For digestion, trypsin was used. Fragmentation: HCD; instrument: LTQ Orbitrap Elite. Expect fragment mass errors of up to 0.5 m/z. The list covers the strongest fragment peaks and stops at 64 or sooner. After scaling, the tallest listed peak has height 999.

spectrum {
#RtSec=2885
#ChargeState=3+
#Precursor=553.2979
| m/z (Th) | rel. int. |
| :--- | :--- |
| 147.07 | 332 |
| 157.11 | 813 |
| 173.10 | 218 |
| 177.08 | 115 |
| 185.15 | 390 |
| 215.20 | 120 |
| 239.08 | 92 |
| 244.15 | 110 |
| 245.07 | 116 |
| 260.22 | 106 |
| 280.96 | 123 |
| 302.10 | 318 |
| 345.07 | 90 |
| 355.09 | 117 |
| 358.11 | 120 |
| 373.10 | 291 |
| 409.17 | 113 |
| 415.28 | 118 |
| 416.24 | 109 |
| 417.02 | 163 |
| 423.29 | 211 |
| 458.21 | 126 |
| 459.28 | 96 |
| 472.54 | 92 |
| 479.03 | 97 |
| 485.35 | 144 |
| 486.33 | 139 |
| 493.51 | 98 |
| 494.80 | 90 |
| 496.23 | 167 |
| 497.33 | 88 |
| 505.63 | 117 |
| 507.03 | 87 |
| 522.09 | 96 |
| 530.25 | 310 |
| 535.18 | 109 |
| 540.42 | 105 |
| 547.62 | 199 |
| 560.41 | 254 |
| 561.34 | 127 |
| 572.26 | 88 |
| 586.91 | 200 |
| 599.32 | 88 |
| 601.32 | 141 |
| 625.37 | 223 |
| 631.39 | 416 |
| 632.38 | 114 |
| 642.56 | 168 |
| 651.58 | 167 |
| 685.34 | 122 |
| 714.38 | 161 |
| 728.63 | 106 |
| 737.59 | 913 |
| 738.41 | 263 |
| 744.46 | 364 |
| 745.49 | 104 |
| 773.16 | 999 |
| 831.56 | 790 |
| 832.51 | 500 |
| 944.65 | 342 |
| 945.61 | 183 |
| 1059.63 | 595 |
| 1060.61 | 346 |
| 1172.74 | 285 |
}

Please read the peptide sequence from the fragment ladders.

The precursor at m/z 553.2979, charge 3+, has a neutral mass of 1656.872 Da.

y ladder, starting at 19.018 for water plus a proton, read from the C-terminus:
y1 147.07: +128.05 = K/Q
y2 260.22: +113.15 = L/I
y3 423.29: +163.07 = Y
y4 560.41: +137.12 = H
y5 631.39: +70.98 = A
y6 744.46: +113.07 = L/I
y7 831.56: +87.10 = S
y8 944.65: +113.09 = L/I
y9 1059.63: +114.98 = D
y10 1172.74: +113.11 = L/I
Between the last y ion and the whole peptide (MH+): 485.14 = an unassigned stretch

The b series goes from the N-terminus, and its starting value is a proton (1.007):
b2 185.15: +184.14 = maybe A + L/I, or P + S; order not shown
b? 599.32: +414.17 = an unassigned stretch
b? 714.38: +115.06 = D

From b 185.15, y 1172.74 and the neutral mass: 301.00 = maybe D + W; order not shown

These singly charged ions give only part of the sequence: <184.14><301.00>LDLSLAHYL(K/Q). Each L may be isoleucine.

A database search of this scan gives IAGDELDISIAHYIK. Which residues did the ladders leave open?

184.14: IA, 184.121 by calculation
301.00: GDE, 301.091 by calculation
Its calculated mass is 1656.872 Da, and the precursor gives 1656.872.

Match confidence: almost certain
Ion assignments: 147.07 y1, 157.11 a2, 185.15 b2, 260.22 y2, 423.29 y3, 530.25 y9++, 547.62 prec-H2O+++, 560.41 y4, 561.34 y4 iso1, 586.91 y10++, 599.32 b6, 631.39 y5, 632.38 y5 iso1, 642.56 y11-H2O++, 651.58 y11++, 714.38 b7, 737.59 y13++, 744.46 y6, 745.49 y6 iso1, 773.16 y14++, 831.56 y7, 832.51 y7 iso1, 944.65 y8, 945.61 y8 iso1, 1059.63 y9, 1060.61 y9 iso1, 1172.74 y10